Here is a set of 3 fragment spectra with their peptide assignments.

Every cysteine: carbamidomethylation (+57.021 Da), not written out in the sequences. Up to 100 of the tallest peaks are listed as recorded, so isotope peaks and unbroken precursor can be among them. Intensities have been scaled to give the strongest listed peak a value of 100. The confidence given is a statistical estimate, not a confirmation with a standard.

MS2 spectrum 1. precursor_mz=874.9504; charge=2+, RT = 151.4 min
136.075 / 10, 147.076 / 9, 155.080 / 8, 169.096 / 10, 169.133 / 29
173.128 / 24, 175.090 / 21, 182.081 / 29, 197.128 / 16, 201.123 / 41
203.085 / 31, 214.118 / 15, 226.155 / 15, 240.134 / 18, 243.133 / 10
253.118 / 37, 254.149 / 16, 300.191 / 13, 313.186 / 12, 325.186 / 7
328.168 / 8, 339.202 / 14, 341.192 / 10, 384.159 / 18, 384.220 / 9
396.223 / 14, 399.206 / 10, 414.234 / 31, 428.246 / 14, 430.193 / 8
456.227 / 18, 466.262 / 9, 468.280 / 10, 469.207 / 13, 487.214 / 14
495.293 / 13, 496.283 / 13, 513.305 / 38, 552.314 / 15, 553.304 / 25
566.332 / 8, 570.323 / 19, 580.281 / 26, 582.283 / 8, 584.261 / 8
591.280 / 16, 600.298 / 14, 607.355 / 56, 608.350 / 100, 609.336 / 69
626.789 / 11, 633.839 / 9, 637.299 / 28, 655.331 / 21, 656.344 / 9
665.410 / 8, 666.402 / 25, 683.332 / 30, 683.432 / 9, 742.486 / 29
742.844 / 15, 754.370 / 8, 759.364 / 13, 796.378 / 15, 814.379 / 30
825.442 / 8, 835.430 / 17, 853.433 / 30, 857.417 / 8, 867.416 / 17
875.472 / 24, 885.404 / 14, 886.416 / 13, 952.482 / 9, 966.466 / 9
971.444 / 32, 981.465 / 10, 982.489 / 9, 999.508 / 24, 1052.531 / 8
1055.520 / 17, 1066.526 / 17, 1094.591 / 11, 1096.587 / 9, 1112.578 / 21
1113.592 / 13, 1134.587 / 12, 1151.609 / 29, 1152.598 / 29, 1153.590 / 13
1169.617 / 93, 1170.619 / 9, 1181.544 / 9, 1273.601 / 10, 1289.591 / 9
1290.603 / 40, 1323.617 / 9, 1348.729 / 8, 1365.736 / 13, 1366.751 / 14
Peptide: TVVNVGIGGSDLGPVMAY
Confidence: firm
Modifications: none; Molecular formula: C77H125N19O25S; Explained intensity: 34%; From protein: Glucose-6-phosphate isomerase (pgi, A0A857A934); Species: Schaalia odontolytica
What each peak is: 136.075 imm Y, 173.128 a2, 182.081 y1, 201.123 b2, 253.118 y2, 254.149 internal-GPV, 300.191 b3, 313.186 internal-VVN, 328.168 internal-PVM, 384.159 y3, 396.223 b4-H2O, 399.206 internal-PVMA, 414.234 b4, 495.293 b5-H2O, 513.305 b5, 552.314 b6-H2O, 553.304 b6-NH3, 570.323 b6, 580.281 y5, 637.299 y6, 982.489 b11-NH3, 999.508 b11, 1094.591 b12-H2O, 1151.609 b13-H2O, 1152.598 b13-NH3, 1169.617 b13, 1170.619 b13 13C, 1365.736 b15

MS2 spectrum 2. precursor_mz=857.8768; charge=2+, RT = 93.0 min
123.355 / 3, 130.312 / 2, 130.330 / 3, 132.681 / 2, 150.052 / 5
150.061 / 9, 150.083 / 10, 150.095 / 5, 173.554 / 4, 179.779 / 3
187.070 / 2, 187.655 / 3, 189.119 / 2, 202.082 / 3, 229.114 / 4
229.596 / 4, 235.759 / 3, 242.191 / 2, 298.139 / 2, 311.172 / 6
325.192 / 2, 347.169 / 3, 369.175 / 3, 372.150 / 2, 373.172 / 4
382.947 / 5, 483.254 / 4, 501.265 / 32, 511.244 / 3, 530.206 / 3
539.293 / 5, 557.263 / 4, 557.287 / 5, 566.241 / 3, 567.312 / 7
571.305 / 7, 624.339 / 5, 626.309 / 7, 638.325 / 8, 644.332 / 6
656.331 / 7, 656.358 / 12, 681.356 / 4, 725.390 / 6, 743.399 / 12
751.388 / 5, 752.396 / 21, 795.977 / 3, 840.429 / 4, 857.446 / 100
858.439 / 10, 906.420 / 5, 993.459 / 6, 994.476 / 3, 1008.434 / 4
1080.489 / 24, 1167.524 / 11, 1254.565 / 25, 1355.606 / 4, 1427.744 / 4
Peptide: SGGASTSSSSSSSAQVGDR
Confidence: good
Modifications: none; Molecular formula: C63H107N23O33; Explained intensity: 18%
What each peak is: 202.082 b3, 347.169 y3, 557.263 y5-NH3, 906.420 y9, 993.459 y10, 1080.489 y11, 1167.524 y12, 1254.565 y13, 1355.606 y14

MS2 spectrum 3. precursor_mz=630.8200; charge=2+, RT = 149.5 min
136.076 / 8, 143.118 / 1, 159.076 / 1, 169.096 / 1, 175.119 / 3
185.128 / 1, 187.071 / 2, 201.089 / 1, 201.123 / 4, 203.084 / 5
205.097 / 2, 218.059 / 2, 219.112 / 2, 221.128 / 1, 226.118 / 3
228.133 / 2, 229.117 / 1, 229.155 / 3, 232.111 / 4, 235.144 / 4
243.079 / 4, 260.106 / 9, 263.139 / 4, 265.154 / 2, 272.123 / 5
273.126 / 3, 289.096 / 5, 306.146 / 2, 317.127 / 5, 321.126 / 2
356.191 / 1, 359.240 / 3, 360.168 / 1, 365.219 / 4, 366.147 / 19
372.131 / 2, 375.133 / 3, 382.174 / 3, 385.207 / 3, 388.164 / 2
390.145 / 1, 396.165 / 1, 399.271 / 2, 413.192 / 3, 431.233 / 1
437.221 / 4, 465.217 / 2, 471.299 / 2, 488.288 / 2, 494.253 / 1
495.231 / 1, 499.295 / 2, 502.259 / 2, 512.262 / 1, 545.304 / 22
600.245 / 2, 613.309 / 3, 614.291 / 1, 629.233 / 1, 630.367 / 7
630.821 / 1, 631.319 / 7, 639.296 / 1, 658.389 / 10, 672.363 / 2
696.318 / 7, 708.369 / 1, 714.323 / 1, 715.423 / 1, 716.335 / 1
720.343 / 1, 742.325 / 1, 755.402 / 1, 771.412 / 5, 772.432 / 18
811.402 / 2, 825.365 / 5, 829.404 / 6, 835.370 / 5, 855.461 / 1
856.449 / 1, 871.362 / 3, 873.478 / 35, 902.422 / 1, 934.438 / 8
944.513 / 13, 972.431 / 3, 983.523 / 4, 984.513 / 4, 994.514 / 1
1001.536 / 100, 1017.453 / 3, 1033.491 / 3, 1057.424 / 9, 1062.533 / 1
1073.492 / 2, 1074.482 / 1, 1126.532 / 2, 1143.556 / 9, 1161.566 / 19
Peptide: VCGATNLGEALR
Confidence: firm
Modifications: only the fixed ones; Molecular formula: C51H89N17O18S; Explained intensity: 57%; From protein: Pyridoxal 5'-phosphate synthase subunit PdxS (pdxS, A0A6N2TR99); Species: Schaalia odontolytica
What each peak is: 159.076 internal-GE-CO, 175.119 y1, 185.128 internal-AL, 187.071 internal-GE, 218.059 internal-CG, 228.133 internal-NL, 232.111 a2, 260.106 b2, 289.096 internal-CGA, 317.127 b3, 359.240 y3, 360.168 a4, 388.164 b4, 390.145 internal-CGAT, 545.304 y5, 630.821 precursor++, 658.389 y6, 716.335 b7, 755.402 y7-NH3, 772.432 y7, 855.461 y8-H2O, 856.449 y8-NH3, 873.478 y8, 944.513 y9, 983.523 y10-H2O, 984.513 y10-NH3, 1001.536 y10, 1143.556 y11-H2O, 1161.566 y11

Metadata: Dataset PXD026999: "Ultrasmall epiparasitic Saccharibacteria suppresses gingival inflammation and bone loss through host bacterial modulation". The sample was taken from Schaalia odontolytica. The study asks how association with the ultrasmall epibiont Saccharibacteria (TM7) changes its host bacterium Schaalia odontolytica XH001 and its ability to induce periodontal inflammation. Cell wall proteomes of XH001 cultures with and without the TM7 epibiont (5 biological replicates each) were compared by nanoLC-MS/MS. Experimental condition: material: cell wall; medium: brain heart infusion (BHI) broth; time: 24 h growth; extract: mutanolysin-released cell wall proteins. The digestion used trypsin. Analysis was carried out on Orbitrap Fusion.